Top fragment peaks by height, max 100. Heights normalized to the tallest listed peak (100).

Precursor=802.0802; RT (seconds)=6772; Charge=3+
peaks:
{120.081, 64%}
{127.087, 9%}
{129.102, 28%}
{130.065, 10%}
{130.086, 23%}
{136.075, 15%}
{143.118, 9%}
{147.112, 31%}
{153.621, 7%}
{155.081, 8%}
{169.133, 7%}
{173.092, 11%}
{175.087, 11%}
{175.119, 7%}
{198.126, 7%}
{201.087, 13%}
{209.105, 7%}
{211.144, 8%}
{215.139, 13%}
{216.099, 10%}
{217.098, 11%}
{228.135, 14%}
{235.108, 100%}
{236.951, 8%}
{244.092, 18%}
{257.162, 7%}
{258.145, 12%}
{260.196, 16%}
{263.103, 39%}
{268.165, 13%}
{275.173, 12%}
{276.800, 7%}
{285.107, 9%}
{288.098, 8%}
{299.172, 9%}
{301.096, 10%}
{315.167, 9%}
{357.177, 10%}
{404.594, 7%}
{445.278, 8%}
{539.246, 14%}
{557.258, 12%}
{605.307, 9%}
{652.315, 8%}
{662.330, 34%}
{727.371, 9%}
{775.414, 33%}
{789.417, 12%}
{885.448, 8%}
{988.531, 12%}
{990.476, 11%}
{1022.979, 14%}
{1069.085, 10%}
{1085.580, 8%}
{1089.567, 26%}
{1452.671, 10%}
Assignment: EALNEIGIAGM[+15.9949]TVTNVLGC[+57.0215]GIQK
Chance of being right: 0.99
Modifications: oxidation on M11 and carbamidomethylation on C19
Chemical formula: C101H174N28O35S2
Order not fixed by the main ion series: E1-A2, L3-E5, I6-G7, I8-V13, N15-V16, G20-I21
Peak assignments: 129.102 y1-18, 130.086 y1-17, 147.112 y1, 173.092 a2, 201.087 b2, 257.162 y2-18, 258.145 y2-17, 275.173 y2, 299.172 int ALN, 315.167 int VTN, 357.177 int LNE, 445.278 y4, 539.246 b5-18, 557.258 b5, 605.307 y5, 662.330 y6, 727.371 b7, 775.414 y7, 988.531 y9, 1089.567 y10

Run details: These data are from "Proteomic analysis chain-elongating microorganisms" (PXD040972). Experimental condition: organism: Clostridium kluyveri-dominated enrichment culture; material: cell pellet; medium: mineral medium. For digestion, trypsin was used. How were the spectra acquired? On Q Exactive, using HCD.